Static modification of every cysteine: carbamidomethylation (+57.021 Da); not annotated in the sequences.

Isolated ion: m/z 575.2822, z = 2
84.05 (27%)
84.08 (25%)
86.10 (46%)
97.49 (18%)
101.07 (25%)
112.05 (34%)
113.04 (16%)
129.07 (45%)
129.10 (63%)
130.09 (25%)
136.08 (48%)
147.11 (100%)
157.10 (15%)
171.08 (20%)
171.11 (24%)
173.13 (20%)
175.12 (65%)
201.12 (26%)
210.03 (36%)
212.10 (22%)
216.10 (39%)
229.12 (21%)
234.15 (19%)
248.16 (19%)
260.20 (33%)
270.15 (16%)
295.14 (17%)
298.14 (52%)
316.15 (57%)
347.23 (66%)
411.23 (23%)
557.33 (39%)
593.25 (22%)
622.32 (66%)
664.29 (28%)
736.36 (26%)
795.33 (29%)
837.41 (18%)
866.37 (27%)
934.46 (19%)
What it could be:
- TNPTNPNYTK [secure]
PTMs: none; Molecular formula: C49H76N14O18; Calculated mass: 1148.5462 Da; Error: +3.2 ppm; Share of listed intensity explained: 36%; Cleavages seen: 7 of 9; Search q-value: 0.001; Measured neutral mass: 1148.550 Da
Marked peaks: 147.11 (y1), 248.16 (y2), 411.23 (y3), 622.32 (y5), 736.36 (y6), 837.41 (y7), 934.46 (y8), 216.10 (b2), 129.10 (y1-H2O), 130.09 (y1-NH3), 295.14 (b3-H2O), 84.08 (imm. K-NH3), 136.08 (imm. Y)

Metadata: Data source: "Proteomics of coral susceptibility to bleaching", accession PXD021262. Experimental condition: organism: Montipora capitata; material: coral tissue and skeletal matrix. The peptides come from proteins digested with trypsin. Instrument used: Q Exactive. Fragmentation used: HCD.